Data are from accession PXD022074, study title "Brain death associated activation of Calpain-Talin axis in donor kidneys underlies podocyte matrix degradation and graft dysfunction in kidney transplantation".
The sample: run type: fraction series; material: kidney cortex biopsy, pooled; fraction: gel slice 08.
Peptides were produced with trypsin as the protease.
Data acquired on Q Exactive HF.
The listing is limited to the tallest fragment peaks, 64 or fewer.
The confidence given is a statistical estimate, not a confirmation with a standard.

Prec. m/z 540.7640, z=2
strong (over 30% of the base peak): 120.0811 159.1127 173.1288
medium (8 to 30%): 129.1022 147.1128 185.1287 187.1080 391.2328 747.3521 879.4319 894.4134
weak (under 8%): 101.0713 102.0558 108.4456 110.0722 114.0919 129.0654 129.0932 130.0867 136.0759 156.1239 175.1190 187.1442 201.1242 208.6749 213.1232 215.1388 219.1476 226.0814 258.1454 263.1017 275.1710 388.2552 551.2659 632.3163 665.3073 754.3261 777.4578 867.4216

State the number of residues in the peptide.
9 residues.

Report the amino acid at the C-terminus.
The residue is lysine (K).

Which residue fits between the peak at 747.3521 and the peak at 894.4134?
A difference of 147.0613 is observed; it matches phenylalanine (F), residue mass 147.0684.

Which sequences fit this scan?
SVFDEDLQK (high, 99%)

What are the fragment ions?
y1 at 147.11, y2 at 275.17, y3 at 388.26, y6 at 747.35, y7 at 894.41, b2 at 187.11, y1-H2O at 129.10, y1-NH3 at 130.09, y2-NH3 at 258.15, a2 at 159.11, int(FD) at 263.10, Imm-Q at 101.07, Imm-E at 102.06, Imm-F at 120.08

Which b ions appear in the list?
b2.